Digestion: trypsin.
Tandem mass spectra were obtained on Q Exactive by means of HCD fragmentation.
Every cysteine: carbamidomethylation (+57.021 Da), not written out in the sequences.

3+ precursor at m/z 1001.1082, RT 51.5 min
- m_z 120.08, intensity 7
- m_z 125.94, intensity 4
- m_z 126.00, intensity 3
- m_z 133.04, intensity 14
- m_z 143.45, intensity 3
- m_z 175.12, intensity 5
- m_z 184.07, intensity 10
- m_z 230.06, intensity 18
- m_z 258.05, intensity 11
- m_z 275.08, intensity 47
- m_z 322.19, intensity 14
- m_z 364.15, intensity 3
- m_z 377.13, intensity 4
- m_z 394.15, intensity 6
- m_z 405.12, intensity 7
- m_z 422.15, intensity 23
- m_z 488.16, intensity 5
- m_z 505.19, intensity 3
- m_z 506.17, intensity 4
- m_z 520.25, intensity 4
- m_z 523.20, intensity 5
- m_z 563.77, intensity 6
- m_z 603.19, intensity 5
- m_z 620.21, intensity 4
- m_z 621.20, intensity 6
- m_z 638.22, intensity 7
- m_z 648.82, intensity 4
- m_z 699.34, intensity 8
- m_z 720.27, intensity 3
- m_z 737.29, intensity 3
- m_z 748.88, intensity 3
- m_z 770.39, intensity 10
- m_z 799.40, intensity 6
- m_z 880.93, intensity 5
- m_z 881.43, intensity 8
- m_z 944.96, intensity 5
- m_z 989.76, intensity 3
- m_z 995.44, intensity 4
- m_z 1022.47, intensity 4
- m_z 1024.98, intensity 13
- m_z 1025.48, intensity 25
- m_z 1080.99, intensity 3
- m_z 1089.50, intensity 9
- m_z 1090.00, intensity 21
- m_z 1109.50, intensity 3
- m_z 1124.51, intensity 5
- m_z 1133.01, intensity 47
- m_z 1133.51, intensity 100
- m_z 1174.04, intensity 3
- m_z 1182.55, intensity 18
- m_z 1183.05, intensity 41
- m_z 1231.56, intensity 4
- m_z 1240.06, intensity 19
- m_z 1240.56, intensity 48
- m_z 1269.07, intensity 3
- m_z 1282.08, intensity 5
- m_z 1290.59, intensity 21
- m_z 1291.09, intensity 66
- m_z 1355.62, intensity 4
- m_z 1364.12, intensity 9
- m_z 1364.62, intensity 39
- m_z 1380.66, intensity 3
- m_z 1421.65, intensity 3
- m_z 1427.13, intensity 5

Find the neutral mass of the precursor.
Mass (neutral) 3000.303 Da, computed as (m/z − 1.00728) × 3.

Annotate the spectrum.
Imm-F at 120.08, a1 at 133.04, y1 at 175.12, b2-NH3 at 258.05, b2 at 275.08, y2 at 322.19, int. FTD at 364.15, a3 at 394.15, b3-NH3 at 405.12, b3 at 422.15, b4-H2O at 505.19, b4-NH3 at 506.17, y8 2+ at 520.25, b4 at 523.20, y9 2+ at 563.77, b5-H2O at 620.21, b5-NH3 at 621.20, b5 at 638.22, y11 2+ at 648.82, y12 2+ at 699.34, b6-NH3 at 720.27, b6 at 737.29, y13 2+ at 748.88, y5 at 770.39, y14 2+ at 799.40, y15 2+ at 880.93, y15 2+ isotope at 881.43, y16 2+ at 944.96, parent-NH3 3+ at 995.44, y8-NH3 at 1022.47, y17 2+ at 1024.98, y17 2+ isotope at 1025.48, y18-NH3 2+ at 1080.99, y18 2+ at 1089.50, y18 2+ isotope at 1090.00, y9-NH3 at 1109.50, y19-NH3 2+ at 1124.51, y19 2+ at 1133.01, y19 2+ isotope at 1133.51, y20-NH3 2+ at 1174.04, y20 2+ at 1182.55, y20 2+ isotope at 1183.05, y21-NH3 2+ at 1231.56, y21 2+ at 1240.06, y21 2+ isotope at 1240.56, y22-NH3 2+ at 1282.08, y22 2+ at 1290.59, y23 2+ at 1364.12, y12-NH3 at 1380.66

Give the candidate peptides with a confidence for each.
1. CNFTDVSECQYTVTGLSPGDRYEFR | 99%

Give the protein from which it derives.
Titin (TTN, Q8WZ42), residues 28830 to 28854.

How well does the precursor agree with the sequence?
We calculate m/z 1001.1079, so the error is +0.3 ppm.

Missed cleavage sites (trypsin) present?
1, on the C-terminal side of R21.